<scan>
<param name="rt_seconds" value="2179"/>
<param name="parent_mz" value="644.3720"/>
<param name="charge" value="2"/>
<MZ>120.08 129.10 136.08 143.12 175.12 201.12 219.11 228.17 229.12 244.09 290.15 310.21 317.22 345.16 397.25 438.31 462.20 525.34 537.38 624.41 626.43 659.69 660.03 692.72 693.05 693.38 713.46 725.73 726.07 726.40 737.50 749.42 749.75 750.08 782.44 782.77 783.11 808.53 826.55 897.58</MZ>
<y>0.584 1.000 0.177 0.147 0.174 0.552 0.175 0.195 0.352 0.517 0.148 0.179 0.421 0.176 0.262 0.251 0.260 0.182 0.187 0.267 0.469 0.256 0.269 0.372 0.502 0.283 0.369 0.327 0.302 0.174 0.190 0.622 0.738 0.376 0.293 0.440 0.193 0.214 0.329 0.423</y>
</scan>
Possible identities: {"GDAFALSPLVKVA": "99%"}
Formula: C60H98N14O17 | Error: +4.7 ppm | From protein: Methyl-coenzyme M reductase subunit alpha (mcrA, Q6LWZ5) | Location: 503-515 | Taxon: Methanococcus maripaludis | Measured neutral mass: 1286.729 Da | Stretches of unproven order: G1-A3, P8-V10, K11-A13
Annotation: y3 +KVA (317.22), y6 +PLV (626.43), y7 +S (713.46), y8 +L (826.55), y9 +A (897.58), b3 +GDA (244.09), b5 +FA (462.20), y8-H2O (808.53), int(AFA) (290.15), int(PLV) (310.21), int(SPLV) (397.25), int(PLVK) (438.31), int(PLVKV) (537.38), immonium F (120.08)

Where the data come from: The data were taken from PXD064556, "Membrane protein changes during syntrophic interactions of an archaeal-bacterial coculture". The study covers Nitratidesulfovibrio vulgaris str. Hildenborough and Methanococcus maripaludis S2. Experimental condition: treatment: monoculture; material: whole cells; medium: CCMA medium, anaerobic, 37 °C; time: stationary phase. The digesting enzyme was trypsin. Acquisition: HCD on Orbitrap Exploris 480.